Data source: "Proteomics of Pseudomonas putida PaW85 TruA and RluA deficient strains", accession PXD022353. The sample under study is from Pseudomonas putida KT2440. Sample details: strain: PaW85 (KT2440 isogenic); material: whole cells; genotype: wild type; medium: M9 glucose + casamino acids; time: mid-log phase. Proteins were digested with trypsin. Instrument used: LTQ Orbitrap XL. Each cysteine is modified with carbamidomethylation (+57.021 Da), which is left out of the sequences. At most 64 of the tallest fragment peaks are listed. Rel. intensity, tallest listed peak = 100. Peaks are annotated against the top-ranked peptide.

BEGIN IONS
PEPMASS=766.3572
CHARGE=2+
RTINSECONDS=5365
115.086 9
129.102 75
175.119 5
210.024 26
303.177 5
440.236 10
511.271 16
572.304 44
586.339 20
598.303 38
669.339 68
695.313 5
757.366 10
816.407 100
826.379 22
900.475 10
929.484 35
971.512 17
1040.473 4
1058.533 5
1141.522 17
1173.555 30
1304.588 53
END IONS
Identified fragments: {"175.119": "y1", "303.177": "y2", "440.236": "y3", "511.271": "y4", "598.303": "y5", "669.339": "y6", "816.407": "y7", "929.484": "y8", "1058.533": "y9", "1173.555": "y10", "695.313": "y12(2+)", "115.086": "a2", "757.366": "precursor-18(2+)"}
Match: AASEDELFASAHQR
Conf.: confident, 99%
Precursor error: -4.2 ppm
Cleavages seen: 11 of 13
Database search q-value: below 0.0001
Protein: Imidazolonepropionase (hutI, Q88CZ9)
Protein positions: 107-120
Species: Pseudomonas putida
Residues the ladder does not order: S3-E4
Another precursor seems to contribute: KVYTDVSYVACAR, 2+, precursor 766.38. Ions: y7 826.379, y9 1040.473, y10 1141.522, y11 1304.588